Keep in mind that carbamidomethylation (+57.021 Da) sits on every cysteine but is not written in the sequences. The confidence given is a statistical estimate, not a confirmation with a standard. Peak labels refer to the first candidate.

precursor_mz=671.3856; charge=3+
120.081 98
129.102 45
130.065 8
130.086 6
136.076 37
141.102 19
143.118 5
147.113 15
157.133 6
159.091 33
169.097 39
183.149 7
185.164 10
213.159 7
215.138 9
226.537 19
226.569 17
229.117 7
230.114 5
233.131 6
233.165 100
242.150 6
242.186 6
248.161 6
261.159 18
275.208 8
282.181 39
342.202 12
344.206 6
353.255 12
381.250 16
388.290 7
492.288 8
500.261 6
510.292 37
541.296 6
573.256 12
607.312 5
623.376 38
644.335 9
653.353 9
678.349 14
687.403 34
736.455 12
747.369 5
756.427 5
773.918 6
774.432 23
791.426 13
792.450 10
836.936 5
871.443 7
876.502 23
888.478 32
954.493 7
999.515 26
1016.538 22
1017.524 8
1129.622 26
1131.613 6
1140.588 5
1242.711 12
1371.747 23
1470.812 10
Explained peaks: y1 +K at 147.113 | y2 +K at 275.208 | y3 +L at 388.290 | y6 +PSD at 687.403 | y6++ at 344.206 | y7 +S at 774.432 | y8 +N at 888.478 | y9 +Q at 1016.538 | y10 +L at 1129.622 | y11 +I at 1242.711 | y12 +E at 1371.747 | y13 +V at 1470.812 | y14++ +L at 792.450 | y16++ +PA at 876.502 | b2 +FI at 261.159 | y1-H2O at 129.102 | y1-NH3 at 130.086 | y7-H2O at 756.427 | y8-NH3 at 871.443 | y9-NH3 at 999.515 | y9-NH3++ at 500.261 | a2 at 233.165 | int. PA-CO at 141.102 | int. PA at 169.097 | int. LV-CO at 185.164 | int. LV at 213.159 | int. VE at 229.117 | int. LQ at 242.150 | int. LK at 242.186 | int. IPA at 282.181 | int. LVE at 342.202 | int. PALV at 381.250 | int. PALVE at 510.292 | int. PSDLK at 541.296 | int. PALVEI at 623.376 | imm F at 120.081
Top hit: FIPALVEILQNSPSDLKK
Confidence: confident, 99%
Modifications: none
Chemical formula: C93H154N22O27
Calculated mass: 2011.1354 Da
Mass error: -0.2 ppm
Explained intensity: 73%
Protein: HEAT repeat-containing protein (Ferpe_1712, H9UE25)
Location: 155-172
Species: Fervidobacterium pennivorans
Stretches of unproven order: F1-I2, P3-A4, P13-D15

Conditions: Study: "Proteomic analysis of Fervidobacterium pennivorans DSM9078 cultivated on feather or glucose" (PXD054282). The biological material was derived from Fervidobacterium pennivorans DSM 9078. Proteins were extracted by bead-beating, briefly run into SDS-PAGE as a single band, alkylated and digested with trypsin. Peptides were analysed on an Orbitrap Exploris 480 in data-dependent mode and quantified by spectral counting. Sample details: strain: DSM 9078; genome: CP003260. The proteins underwent trypsin digestion. Spectrometer: Orbitrap Exploris 480.